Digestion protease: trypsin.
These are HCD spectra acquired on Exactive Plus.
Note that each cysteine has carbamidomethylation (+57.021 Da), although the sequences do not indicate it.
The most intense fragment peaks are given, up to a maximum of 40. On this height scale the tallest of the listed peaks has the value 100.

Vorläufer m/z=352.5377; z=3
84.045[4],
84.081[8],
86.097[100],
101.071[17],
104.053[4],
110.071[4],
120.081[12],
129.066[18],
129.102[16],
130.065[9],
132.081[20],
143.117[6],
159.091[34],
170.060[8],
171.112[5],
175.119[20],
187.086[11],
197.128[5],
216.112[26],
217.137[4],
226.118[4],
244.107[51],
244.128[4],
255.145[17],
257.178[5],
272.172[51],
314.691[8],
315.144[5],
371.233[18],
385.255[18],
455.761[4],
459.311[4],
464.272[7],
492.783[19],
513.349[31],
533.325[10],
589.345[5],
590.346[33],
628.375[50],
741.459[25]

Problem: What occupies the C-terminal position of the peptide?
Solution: The residue is arginine (R).

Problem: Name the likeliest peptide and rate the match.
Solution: AGWIDKLPR (very high)

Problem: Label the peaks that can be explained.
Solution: y1 = 175.119; y2 = 272.172; y3 = 385.255; y4 = 513.349; y4(2+) = 257.178; y5 = 628.375; y5(2+) = 314.691; y6 = 741.459; y6(2+) = 371.233; y7(2+) = 464.272; y8(2+) = 492.783; b2 = 129.066; b3 = 315.144; y2-17 = 255.145; y7-17(2+) = 455.761; a2 = 101.071; internal GW-28 = 216.112; internal GW = 244.107; internal DK = 244.128; imm. K-17 = 84.081; imm. L/I = 86.097; imm. W = 159.091

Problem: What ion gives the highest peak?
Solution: The peak at m/z 86.097 is the ion imm. L/I, which here means the immonium ion of leucine or isoleucine.

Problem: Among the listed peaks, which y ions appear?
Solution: y1, y2, y3, y4, y5, y6, y7 and y8.

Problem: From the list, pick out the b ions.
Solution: b2 and b3.